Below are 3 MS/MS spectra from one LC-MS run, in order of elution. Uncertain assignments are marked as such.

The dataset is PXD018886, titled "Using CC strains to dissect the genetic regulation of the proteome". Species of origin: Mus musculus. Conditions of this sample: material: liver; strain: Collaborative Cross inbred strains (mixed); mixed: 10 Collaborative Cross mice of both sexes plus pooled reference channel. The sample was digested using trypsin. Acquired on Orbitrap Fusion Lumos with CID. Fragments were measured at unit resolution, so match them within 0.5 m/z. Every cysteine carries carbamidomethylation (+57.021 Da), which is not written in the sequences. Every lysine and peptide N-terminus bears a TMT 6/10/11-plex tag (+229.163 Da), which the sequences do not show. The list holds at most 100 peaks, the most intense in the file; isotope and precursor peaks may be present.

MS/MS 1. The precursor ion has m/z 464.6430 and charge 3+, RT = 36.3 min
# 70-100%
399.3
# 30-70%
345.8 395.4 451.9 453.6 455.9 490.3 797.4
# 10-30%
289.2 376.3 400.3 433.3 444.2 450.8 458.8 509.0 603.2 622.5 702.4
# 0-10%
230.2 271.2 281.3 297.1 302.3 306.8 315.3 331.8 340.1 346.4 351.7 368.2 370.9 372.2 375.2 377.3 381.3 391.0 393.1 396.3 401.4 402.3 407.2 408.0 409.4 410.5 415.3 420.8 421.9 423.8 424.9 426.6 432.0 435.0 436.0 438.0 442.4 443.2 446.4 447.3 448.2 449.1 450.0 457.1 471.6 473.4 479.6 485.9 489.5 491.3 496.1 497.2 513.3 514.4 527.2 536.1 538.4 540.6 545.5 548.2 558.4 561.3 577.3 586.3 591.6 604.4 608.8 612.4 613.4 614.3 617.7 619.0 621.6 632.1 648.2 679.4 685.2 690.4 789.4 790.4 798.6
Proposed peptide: PHLLVLNK (0.30); else FLISLGKR (0.30)
Ions assigned (top candidate): 395.4 -> b5 2+ | 451.9 -> b6 2+ | 490.3 -> y2 | 345.8 -> b4 2+ | 603.2 -> y3 | 376.3 -> y1 | 509.0 -> b7 2+ | 458.8 -> precursor-H2O 3+ | 289.2 -> b3 2+ | 702.4 -> y4 | 690.4 -> b4 | 577.3 -> b3 | 604.4 -> y3 13C | 491.3 -> y2 13C | 377.3 -> y1 13C

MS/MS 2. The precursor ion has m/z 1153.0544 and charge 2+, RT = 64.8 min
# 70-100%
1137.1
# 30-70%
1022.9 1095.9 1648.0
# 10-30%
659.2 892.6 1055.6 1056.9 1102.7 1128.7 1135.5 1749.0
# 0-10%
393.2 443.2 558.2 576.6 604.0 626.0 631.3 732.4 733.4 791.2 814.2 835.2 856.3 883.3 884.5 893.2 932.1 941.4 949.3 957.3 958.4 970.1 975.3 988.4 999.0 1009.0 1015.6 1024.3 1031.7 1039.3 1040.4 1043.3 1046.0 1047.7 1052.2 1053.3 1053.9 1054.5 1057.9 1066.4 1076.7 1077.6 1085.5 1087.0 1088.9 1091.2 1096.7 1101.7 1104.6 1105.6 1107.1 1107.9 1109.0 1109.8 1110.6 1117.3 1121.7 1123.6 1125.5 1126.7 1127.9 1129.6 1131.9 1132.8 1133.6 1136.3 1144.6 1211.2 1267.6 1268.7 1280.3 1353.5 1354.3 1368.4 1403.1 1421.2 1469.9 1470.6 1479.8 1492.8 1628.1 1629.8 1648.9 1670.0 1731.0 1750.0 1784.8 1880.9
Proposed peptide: no confident match

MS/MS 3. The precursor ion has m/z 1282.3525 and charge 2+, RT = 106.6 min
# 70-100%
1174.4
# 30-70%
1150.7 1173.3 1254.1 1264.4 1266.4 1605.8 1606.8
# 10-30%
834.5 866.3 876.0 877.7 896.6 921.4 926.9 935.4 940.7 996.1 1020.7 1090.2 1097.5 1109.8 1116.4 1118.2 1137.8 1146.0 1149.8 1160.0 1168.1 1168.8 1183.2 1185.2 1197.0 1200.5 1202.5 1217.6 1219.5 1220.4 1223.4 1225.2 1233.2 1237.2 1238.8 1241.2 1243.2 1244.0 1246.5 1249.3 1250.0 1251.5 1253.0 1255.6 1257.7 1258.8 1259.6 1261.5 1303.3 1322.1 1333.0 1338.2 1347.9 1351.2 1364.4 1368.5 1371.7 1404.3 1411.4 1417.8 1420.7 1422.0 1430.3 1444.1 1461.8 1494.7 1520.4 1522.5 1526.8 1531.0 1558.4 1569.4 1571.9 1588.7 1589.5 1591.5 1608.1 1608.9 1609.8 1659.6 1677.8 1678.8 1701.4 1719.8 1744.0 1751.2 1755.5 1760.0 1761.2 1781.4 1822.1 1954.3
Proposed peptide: unknown